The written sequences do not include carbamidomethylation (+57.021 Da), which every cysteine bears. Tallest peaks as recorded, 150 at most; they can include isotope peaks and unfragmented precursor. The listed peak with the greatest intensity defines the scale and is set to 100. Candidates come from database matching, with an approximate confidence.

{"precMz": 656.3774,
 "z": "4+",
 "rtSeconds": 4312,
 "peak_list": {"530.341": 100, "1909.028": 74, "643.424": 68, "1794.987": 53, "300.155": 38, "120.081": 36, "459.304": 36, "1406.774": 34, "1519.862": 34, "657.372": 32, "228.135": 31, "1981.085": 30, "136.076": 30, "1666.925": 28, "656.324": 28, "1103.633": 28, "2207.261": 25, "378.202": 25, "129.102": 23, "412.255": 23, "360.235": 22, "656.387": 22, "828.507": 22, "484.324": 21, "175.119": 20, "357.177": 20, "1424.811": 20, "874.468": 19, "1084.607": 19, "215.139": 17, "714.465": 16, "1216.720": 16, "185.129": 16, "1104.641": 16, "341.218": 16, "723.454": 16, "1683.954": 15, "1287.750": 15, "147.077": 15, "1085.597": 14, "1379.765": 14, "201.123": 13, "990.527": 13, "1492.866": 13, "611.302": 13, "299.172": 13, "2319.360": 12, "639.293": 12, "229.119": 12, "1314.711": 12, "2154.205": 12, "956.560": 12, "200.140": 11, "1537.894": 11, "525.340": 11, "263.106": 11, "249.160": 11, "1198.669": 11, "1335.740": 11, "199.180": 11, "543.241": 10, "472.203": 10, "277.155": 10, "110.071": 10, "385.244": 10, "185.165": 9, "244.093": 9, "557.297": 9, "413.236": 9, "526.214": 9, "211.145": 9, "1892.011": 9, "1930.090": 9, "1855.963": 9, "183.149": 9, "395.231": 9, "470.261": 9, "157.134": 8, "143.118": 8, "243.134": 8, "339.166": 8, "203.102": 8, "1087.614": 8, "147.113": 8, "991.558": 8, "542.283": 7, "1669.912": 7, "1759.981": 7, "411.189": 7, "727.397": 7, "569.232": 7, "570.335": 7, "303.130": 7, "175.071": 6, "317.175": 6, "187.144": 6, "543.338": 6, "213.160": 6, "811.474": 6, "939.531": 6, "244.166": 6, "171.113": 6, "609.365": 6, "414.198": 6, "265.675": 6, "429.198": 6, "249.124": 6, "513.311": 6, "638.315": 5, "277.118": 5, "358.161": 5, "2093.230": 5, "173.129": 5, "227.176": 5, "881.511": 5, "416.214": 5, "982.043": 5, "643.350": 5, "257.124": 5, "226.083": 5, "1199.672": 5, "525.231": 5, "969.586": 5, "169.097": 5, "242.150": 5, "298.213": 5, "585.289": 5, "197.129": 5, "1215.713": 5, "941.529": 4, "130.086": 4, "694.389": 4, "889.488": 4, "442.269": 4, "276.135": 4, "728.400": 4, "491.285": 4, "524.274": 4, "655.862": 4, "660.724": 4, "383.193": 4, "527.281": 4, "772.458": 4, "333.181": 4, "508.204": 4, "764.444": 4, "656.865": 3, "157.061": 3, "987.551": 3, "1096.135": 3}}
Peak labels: 175.119 y1 | 360.235 y3 | 459.304 y4 | 530.341 y5 | 265.675 y5²⁺ | 643.424 y6 | 714.465 y7 | 828.507 y8 | 956.560 y9 | 1103.633 y10 | 1216.720 y11 | 1287.750 y12 | 1424.811 y13 | 1537.894 y14 | 660.724 y18³⁺ | 2093.230 y19 | 2207.261 y20 | 175.071 b2 | 303.130 b3 | 416.214 b4 | 1085.597 b10 | 1198.669 b11 | 1335.740 b12 | 1406.774 b13 | 1519.862 b14 | 1666.925 b15 | 1794.987 b16 | 1909.028 b17 | 990.527 b18²⁺ | 811.474 y8-NH3 | 939.531 y9-NH3 | 1215.713 y22-H2O²⁺ | 157.061 b2-H2O | 889.488 b16-NH3²⁺ | 1892.011 b17-NH3 | 147.077 a2 | 143.118 int AV-CO | 157.134 int AI-CO | 171.113 int AV | 173.129 int LS-CO | 185.129 int AI | 199.180 int II-CO | 200.140 int LN-CO | 201.123 int LS | 227.176 int II | 228.135 int LN | 242.150 int QL | 276.135 int FQ | 299.172 int NAL | 341.218 int LNL | 110.071 imm H | 120.081 imm F | 1104.641 y10 iso1 | 1199.672 b11 iso1
Peptide candidates:
1) SSQLNLSNKIIHAIFQNALAVGKR [near certain]
Mods: none | Calculated mass: 2621.4766 Da | Share of listed intensity explained: 51% | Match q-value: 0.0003 | Neutral mass: 2621.480 Da | Order not fixed by the main ion series: S7-I10, G22-K23

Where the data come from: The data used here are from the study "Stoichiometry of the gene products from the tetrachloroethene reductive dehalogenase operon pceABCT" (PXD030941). Proteolysis was carried out with trypsin. Data acquired on Orbitrap Exploris 480.